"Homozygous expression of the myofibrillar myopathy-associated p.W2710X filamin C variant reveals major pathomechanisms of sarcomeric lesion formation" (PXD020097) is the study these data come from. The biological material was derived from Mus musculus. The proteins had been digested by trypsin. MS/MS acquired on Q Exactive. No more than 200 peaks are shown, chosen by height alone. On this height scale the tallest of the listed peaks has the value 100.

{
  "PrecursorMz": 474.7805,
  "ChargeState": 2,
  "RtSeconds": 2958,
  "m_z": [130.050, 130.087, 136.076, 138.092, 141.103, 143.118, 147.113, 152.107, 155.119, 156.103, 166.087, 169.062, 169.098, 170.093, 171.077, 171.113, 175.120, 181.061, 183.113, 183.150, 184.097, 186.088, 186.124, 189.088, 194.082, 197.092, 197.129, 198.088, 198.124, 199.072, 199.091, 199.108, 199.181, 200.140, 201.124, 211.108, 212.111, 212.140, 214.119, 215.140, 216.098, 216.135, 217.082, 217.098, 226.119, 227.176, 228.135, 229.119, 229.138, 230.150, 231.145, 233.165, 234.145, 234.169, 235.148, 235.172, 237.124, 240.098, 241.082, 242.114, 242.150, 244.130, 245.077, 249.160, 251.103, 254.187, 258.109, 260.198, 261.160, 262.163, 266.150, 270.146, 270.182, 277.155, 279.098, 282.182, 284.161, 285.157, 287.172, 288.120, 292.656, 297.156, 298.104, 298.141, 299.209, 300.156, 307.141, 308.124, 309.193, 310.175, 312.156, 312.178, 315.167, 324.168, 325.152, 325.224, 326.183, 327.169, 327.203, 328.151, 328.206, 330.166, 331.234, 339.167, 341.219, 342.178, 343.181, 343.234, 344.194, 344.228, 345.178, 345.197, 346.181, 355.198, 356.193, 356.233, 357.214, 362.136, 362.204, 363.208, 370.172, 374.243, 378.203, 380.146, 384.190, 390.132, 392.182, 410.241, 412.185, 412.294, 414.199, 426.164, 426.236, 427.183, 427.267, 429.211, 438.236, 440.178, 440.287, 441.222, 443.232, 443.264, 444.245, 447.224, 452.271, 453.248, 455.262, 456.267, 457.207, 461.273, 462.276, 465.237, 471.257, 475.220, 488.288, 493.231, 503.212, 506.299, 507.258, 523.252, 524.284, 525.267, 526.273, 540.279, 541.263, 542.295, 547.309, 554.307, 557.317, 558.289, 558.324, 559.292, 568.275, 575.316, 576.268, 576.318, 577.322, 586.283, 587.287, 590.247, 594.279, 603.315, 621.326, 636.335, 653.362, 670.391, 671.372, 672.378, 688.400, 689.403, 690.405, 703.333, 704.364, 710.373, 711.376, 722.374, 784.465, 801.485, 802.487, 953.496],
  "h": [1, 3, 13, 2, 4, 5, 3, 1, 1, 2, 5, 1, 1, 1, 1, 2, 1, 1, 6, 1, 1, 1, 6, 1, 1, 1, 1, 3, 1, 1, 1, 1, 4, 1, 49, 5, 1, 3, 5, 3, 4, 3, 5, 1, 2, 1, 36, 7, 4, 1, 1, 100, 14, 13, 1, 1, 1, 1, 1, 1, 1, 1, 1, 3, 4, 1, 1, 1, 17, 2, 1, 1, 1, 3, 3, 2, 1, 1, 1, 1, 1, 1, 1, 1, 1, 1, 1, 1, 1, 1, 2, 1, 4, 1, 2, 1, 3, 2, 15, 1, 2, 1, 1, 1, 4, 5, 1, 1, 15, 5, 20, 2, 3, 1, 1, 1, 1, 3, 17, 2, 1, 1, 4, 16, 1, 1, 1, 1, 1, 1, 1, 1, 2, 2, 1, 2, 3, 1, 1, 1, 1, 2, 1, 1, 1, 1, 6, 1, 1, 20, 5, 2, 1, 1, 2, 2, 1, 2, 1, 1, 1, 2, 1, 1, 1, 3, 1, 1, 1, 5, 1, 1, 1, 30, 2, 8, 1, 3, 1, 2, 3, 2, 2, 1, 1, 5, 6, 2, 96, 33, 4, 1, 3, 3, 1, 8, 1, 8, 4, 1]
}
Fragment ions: 130.087 y1-NH3, 147.113 y1, 186.124 internal NV-CO, 198.088 internal QS-H2O, 199.091 internal QS-H2O iso1, 199.181 internal IL-CO, 200.140 internal LN-CO, 214.119 internal NV, 216.098 internal QS, 216.135 y2-H2O, 227.176 internal IL, 228.135 internal LN, 229.138 internal LN iso1, 233.165 a2, 234.145 y2, 234.169 a2 iso1, 235.148 y2 iso1, 235.172 a2 iso2, 261.160 b2, 262.163 b2 iso1, 297.156 internal VQS-H2O, 315.167 internal VQS, 327.203 internal LNV, 328.206 internal LNV iso1, 341.219 internal ILN, 342.178 internal NVQ, 343.181 internal NVQ iso1, 344.194 y3-H2O, 345.178 y3-NH3, 345.197 y3-H2O iso1, 346.181 y3-NH3 iso1, 356.233 b3-H2O, 362.204 y3, 363.208 y3 iso1, 374.243 b3, 429.211 internal NVQS, 440.287 internal ILNV, 443.264 y4-H2O, 444.245 y4-NH3, 455.262 internal LNVQ, 456.267 internal LNVQ iso1, 461.273 y4, 462.276 y4 iso1, 471.257 b4-NH3, 488.288 b4, 558.289 y5-NH3, 559.292 y5-NH3 iso1, 575.316 y5, 576.318 y5 iso1, 577.322 y5 iso2, 670.391 y6-H2O, 671.372 y6-NH3, 672.378 y6-NH3 iso1, 688.400 y6, 689.403 y6 iso1, 690.405 y6 iso2, 784.465 y7-NH3, 801.485 y7, 802.487 y7 iso1
Proposed peptide: FILNVQSK (0.99)
Modified residues: none
Calculated mass: 947.5440 Da
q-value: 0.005
Measured neutral mass: 947.546 Da